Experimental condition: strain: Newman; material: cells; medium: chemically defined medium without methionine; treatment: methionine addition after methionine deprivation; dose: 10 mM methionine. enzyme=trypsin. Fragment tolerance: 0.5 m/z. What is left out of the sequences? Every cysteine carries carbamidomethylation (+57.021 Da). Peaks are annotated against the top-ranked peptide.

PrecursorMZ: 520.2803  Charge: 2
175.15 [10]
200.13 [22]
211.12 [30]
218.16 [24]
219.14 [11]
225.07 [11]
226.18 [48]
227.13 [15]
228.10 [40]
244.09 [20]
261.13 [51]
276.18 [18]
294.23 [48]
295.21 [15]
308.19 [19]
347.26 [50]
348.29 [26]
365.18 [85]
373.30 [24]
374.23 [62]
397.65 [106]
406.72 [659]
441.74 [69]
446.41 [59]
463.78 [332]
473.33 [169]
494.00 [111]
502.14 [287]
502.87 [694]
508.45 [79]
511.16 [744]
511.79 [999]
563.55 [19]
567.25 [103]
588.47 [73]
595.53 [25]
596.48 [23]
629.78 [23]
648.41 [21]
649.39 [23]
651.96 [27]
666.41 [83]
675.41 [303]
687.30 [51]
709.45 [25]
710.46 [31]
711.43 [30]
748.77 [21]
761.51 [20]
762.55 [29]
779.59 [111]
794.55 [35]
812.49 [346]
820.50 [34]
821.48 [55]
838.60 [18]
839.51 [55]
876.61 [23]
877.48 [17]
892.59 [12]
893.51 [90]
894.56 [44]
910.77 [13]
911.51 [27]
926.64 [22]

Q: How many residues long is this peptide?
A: Its length is 9 residues.

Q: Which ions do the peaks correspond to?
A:
ion	m/z
y2	261.13
y3	374.23
y4	473.33
y5	588.47
y6	675.41
y7	812.49
y7^2+	406.72
y8	926.64
y8^2+	463.78
b2	228.10
b3	365.18
b5	567.25
b6	666.41
b7	779.59
b8	893.51
y2-NH3	244.09
y7-H2O	794.55
b2-NH3	211.12
b3-H2O	347.26
b6-H2O	648.41
b6-NH3	649.39
b7-H2O	761.51
a2	200.13
prec-H2O^2+	511.16
b8 iso1	894.56

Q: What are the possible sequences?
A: INHSDVLNK, almost certain